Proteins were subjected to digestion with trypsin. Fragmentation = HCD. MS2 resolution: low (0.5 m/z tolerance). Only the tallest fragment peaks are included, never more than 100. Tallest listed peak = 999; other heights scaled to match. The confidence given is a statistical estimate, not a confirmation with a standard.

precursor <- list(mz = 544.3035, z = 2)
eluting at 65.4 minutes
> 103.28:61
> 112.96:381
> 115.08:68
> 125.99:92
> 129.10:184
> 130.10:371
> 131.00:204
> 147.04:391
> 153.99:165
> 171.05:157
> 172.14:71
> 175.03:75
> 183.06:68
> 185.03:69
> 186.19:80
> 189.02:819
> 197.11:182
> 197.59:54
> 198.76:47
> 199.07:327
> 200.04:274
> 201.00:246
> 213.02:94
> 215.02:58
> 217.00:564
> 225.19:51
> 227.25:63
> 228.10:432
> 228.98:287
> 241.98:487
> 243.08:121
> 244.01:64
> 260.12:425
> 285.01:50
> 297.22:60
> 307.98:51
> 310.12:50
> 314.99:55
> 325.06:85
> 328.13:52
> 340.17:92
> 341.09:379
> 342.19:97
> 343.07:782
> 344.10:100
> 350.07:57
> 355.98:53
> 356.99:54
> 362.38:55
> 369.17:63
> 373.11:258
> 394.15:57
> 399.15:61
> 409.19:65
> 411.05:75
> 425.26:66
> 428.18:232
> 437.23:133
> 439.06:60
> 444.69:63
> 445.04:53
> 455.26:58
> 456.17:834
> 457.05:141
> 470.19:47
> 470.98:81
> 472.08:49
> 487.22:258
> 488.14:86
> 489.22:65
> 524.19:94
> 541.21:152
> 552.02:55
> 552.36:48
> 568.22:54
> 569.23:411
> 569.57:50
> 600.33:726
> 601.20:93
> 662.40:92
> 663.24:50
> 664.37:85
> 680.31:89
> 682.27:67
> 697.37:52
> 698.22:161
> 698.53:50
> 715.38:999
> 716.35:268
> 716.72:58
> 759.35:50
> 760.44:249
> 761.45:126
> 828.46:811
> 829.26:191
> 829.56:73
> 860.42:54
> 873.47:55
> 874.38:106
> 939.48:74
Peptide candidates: not identified